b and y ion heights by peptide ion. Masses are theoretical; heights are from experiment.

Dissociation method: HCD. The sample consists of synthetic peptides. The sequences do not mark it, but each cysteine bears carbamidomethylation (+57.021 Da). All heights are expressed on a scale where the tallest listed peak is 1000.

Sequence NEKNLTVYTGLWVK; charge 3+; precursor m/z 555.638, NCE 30
147.113 : 190 (y1)
244.093 : 119 (b2)
246.181 : 167 (y2)
350.685 : 143 (b6(2+))
352.211 : 48 (y6(2+))
372.188 : 71 (b3)
432.261 : 214 (y3)
433.742 : 95 (y7(2+))
486.231 : 95 (b4)
532.275 : 71 (b9(2+))
545.345 : 95 (y4)
599.315 : 238 (b5)
602.366 : 786 (y5)
617.327 : 24 (b11(2+))
700.362 : 357 (b6)
703.414 : 1000 (y6)
710.367 : 24 (b12(2+))
711.411 : 71 (y12(2+))
759.901 : 48 (b13(2+))
799.431 : 333 (b7)
866.477 : 976 (y7)
962.494 : 48 (b8)
965.545 : 262 (y8)

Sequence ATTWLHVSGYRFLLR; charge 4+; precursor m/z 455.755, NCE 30
173.092 : 230 (b2)
175.119 : 90 (y1)
288.203 : 20 (y2)
401.287 : 10 (y3)
416.572 : 430 (y10(3+))
454.266 : 320 (y11(3+))
462.774 : 70 (y7(2+))
506.290 : 460 (y8(2+))
516.293 : 390 (y12(3+))
548.355 : 30 (y4)
549.975 : 750 (y13(3+))
555.825 : 600 (y9(2+))
583.658 : 230 (y14(3+))
624.354 : 1000 (y10(2+))
680.896 : 840 (y11(2+))
773.936 : 190 (y12(2+))
824.460 : 10 (y13(2+))

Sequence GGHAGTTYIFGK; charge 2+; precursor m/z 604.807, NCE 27
147.113 : 100 (y1)
204.134 : 410 (y2)
252.109 : 820 (b3)
323.146 : 640 (b4)
351.203 : 570 (y3)
373.167 : 10 (b8(2+))
380.168 : 100 (b5)
429.709 : 20 (b9(2+))
464.287 : 110 (y4)
481.215 : 80 (b6)
547.785 : 1000 (y10(2+))
576.296 : 80 (y11(2+))
582.263 : 50 (b7)
627.350 : 60 (y5)
728.398 : 100 (y6)
745.326 : 170 (b8)
829.445 : 90 (y7)
858.410 : 300 (b9)
886.467 : 760 (y8)
957.504 : 570 (y9)
1005.479 : 180 (b10)
1062.500 : 60 (b11)

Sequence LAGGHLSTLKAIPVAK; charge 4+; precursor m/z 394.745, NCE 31
147.113 : 310 (y1)
185.128 : 160 (b2)
207.639 : 130 (y4(2+))
218.150 : 490 (y2)
317.218 : 100 (y3)
363.747 : 70 (y7(2+))
414.271 : 1000 (y4)
420.289 : 20 (y8(2+))
426.603 : 70 (y12(3+))
436.230 : 180 (b5)
445.610 : 50 (y13(3+))
464.617 : 180 (y14(3+))
470.813 : 20 (y9(2+))
488.296 : 220 (y15(3+))
489.790 : 60 (b10(2+))
514.329 : 60 (y10(2+))
525.309 : 120 (b11(2+))
527.355 : 140 (y5)
549.314 : 20 (b6)
570.871 : 90 (y11(2+))
598.392 : 360 (y6)
639.401 : 30 (y12(2+))
667.911 : 30 (y13(2+))
696.422 : 60 (y14(2+))
726.487 : 130 (y7)
737.394 : 150 (b8)
839.571 : 20 (y8)
850.478 : 20 (b9)
978.573 : 30 (b10)
1027.651 : 20 (y10)
1049.610 : 30 (b11)

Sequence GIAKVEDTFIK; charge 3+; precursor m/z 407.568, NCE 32
147.113 : 770 (y1)
171.113 : 230 (b2)
204.136 : 30 (y3(2+))
242.150 : 40 (b3)
260.197 : 390 (y2)
407.265 : 300 (y3)
469.313 : 40 (b5)
490.277 : 180 (y8(2+))
508.313 : 240 (y4)
525.795 : 150 (y9(2+))
623.340 : 200 (y5)
752.383 : 480 (y6)
851.451 : 1000 (y7)

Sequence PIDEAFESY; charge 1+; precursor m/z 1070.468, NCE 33
182.081 : 60 (y1)
211.144 : 290 (b2)
269.113 : 70 (y2)
326.171 : 1000 (b3)
398.156 : 30 (y3)
455.214 : 880 (b4)
526.251 : 880 (b5)
673.319 : 250 (b6)
802.362 : 120 (b7)
889.394 : 60 (b8)

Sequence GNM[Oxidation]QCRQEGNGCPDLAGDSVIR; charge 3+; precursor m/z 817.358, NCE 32
172.072 : 70 (b2)
175.119 : 90 (y1)
288.203 : 30 (y2)
319.107 : 40 (b3)
387.271 : 20 (y3)
447.166 : 20 (b4)
474.303 : 260 (y4)
521.780 : 80 (y10(2+))
539.214 : 40 (b9(2+))
589.330 : 20 (y5)
596.235 : 20 (b10(2+))
601.795 : 30 (y11(2+))
624.746 : 40 (b11(2+))
646.352 : 310 (y6)
717.389 : 380 (y7)
763.297 : 40 (b6)
830.473 : 330 (y8)
891.356 : 30 (b7)
945.500 : 130 (y9)
1002.455 : 20 (y18(2+))
1020.399 : 70 (b8)
1042.553 : 1000 (y10)
1066.484 : 50 (y19(2+))
1077.420 : 30 (b9)
1191.463 : 40 (b10)
1202.583 : 40 (y11)
1248.484 : 60 (b11)
1259.605 : 50 (y12)
1408.515 : 50 (b12)
1430.669 : 20 (y14)

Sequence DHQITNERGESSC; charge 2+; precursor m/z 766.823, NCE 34
179.048 : 110 (y1)
253.093 : 1000 (b2)
266.081 : 50 (y2)
353.113 : 20 (y3)
381.152 : 500 (b3)
494.236 : 90 (b4)
590.771 : 30 (b10(2+))
595.283 : 10 (b5)
634.287 : 30 (b11(2+))
677.803 : 20 (b12(2+))
695.278 : 50 (y6)
709.326 : 90 (b6)
824.320 : 30 (y7)
938.363 : 80 (y8)
1039.411 : 300 (y9)
1152.495 : 250 (y10)
1280.554 : 180 (y11)

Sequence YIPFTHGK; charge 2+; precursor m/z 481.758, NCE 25
277.155 : 210 (b2)
341.193 : 20 (y3)
343.685 : 900 (y6(2+))
400.227 : 10 (y7(2+))
442.241 : 30 (y4)
589.309 : 40 (y5)
686.362 : 1000 (y6)